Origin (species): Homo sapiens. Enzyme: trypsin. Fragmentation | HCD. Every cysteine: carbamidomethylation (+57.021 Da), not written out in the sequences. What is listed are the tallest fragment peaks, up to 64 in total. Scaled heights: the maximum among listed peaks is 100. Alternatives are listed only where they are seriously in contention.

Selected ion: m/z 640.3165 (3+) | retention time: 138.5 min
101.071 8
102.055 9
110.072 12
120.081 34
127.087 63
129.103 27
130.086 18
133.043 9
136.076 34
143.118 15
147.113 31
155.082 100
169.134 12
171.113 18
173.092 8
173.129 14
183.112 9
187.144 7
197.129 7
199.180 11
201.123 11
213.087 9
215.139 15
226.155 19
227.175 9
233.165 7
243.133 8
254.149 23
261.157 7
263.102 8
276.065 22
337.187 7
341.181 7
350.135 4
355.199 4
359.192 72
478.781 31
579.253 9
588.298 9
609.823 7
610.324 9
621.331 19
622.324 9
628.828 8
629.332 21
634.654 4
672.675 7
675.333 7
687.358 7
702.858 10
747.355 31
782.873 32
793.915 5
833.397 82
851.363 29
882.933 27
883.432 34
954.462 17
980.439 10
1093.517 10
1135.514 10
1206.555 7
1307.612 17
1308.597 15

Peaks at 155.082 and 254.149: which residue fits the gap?
The residue mass of valine (V) is 99.068, which matches the gap of 99.067.

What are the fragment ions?
| m/z | ion |
|---|---|
| 147.11 | y1+ |
| 359.19 | y3+ |
| 478.78 | y8++ |
| 609.82 | y10++ |
| 747.36 | y12++ |
| 782.87 | y13++ |
| 833.40 | y14++ |
| 882.93 | y15++ |
| 155.08 | b2+ |
| 254.15 | b3+ |
| 355.20 | b4+ |
| 129.10 | y1-H2O+ |
| 130.09 | y1-NH3+ |
| 341.18 | y3-H2O+ |
| 337.19 | b4-H2O+ |
| 127.09 | a2+ |
| 226.16 | a3+ |
| 169.13 | int PV-CO |
| 173.09 | int TA |
| 173.13 | int VT-CO |
| 183.11 | int VT-H2O |
| 197.13 | int PV |
| 201.12 | int VT |
| 213.09 | int PD |
| 263.10 | int DF |
| 276.07 | int CD |
| 101.07 | imm Q |
| 120.08 | imm F |
| 133.04 | imm C(cam) |
| 610.32 | y10++ isotope |
| 883.43 | y15++ isotope |

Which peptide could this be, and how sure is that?
GPVTACDFDLRSLQPDK (0.99)

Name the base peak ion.
Ion: b2+. m/z: 155.082. Corresponds to the first 2 residues (GP), charge 1+.

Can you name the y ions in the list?
y1, y3, y8, y10, y12, y13, y14 and y15.

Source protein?
Dedicator of cytokinesis protein 8 (DOCK8, Q8NF50), residues 192 to 208.

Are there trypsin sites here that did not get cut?
1, on the C-terminal side of R11.